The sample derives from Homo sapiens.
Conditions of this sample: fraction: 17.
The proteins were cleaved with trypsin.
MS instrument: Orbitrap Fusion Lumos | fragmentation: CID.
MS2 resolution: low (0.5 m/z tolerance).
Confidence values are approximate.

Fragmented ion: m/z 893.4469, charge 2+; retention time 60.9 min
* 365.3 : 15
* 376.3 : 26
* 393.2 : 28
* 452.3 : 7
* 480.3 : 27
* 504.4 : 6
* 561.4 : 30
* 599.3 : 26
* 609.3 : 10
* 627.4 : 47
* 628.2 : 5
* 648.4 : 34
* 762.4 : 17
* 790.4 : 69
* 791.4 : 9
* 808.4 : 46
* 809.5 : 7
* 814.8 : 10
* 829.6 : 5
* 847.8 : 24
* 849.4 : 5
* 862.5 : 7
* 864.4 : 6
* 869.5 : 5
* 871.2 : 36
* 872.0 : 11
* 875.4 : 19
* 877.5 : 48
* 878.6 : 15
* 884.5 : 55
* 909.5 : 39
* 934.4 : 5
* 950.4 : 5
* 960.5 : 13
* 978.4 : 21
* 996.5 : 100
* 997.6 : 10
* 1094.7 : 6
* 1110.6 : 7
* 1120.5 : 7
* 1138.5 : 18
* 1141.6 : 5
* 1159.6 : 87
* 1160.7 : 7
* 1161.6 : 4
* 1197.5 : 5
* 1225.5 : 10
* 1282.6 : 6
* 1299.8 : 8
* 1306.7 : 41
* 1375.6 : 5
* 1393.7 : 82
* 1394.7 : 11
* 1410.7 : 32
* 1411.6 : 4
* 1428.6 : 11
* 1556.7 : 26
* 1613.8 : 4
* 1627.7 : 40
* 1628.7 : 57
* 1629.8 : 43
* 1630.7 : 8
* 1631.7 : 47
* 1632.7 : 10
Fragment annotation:
| m/z | ion |
|---|---|
| 365.3 | a_1 |
| 376.3 | y_1 |
| 393.2 | b_1 |
| 452.3 | a_2 |
| 480.3 | b_2 |
| 504.4 | y_2 |
| 561.4 | y_3 |
| 599.3 | a_3 |
| 609.3 | b_3-H2O |
| 627.4 | b_3 |
| 648.4 | y_4 |
| 762.4 | a_4 |
| 790.4 | b_4 |
| 791.4 | b_4 iso1 |
| 808.4 | y_5 |
| 809.5 | y_5 iso1 |
| 849.4 | a_5 |
| 877.5 | b_5 |
| 878.6 | b_5 iso1 |
| 884.5 | prec-H2O²⁺ |
| 909.5 | y_6 |
| 950.4 | a_6 |
| 960.5 | b_6-H2O |
| 978.4 | b_6 |
| 996.5 | y_7 |
| 997.6 | y_7 iso1 |
| 1120.5 | b_7-H2O |
| 1138.5 | b_7 |
| 1141.6 | y_8-H2O |
| 1159.6 | y_8 |
| 1160.7 | y_8 iso1 |
| 1197.5 | a_8 |
| 1225.5 | b_8 |
| 1282.6 | b_9 |
| 1306.7 | y_9 |
| 1375.6 | y_10-H2O |
| 1393.7 | y_10 |
| 1394.7 | y_10 iso1 |
| 1410.7 | b_10 |
| 1411.6 | b_10 iso1 |
Likeliest peptide: [TMT6plex]-YSFYSTC[Carbamidomethyl]SGQK[TMT6plex]
How sure: secure, 99%
Competing matches: none found
Modifications: a TMT 6/10/11-plex tag on the N-terminus, carbamidomethylation on C7 and a TMT 6/10/11-plex tag on K11
Elemental formula: C74[13C]8H122N16[15N]2O24S
Theoretical neutral mass: 1784.8809 Da
Precursor mass error: -0.9 ppm
Explained intensity: 72%
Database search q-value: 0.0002
Organism: Homo sapiens
Neutral mass: 1784.879 Da
Residues the ladder does not order: none